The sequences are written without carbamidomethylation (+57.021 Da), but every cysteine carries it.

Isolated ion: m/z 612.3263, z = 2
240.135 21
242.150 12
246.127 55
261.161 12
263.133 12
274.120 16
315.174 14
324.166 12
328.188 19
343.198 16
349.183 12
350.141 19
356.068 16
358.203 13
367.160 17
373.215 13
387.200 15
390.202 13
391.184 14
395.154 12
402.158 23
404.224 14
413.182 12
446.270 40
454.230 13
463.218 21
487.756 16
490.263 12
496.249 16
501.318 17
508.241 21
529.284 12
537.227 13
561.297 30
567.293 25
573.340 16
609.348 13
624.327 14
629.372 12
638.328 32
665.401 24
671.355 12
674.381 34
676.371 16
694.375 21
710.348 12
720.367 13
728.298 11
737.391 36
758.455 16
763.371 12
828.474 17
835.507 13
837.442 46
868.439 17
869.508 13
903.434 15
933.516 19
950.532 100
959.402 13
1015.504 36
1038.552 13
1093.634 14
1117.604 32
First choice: CILYIDAVTR (almost certain)
PTMs: only the fixed ones; Elemental formula: C54H90N14O16S; Mass error: +0.0 ppm; Share of listed intensity explained: 29%; Measured neutral mass: 1222.638 Da
Fragment assignments: a2 = 246.13, b2 = 274.12, y3-NH3 = 358.20, b3 = 387.20, y4 = 446.27, int. YIDA = 463.22, y5 = 561.30, y6 = 674.38, y7 = 837.44, y8 = 950.53

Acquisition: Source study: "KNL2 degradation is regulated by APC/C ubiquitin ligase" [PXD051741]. Source species: Arabidopsis thaliana. Sample details: extract: IgG bead affinity purification, in-gel tryptic digest. Protease used: trypsin. Which instrument? maXis.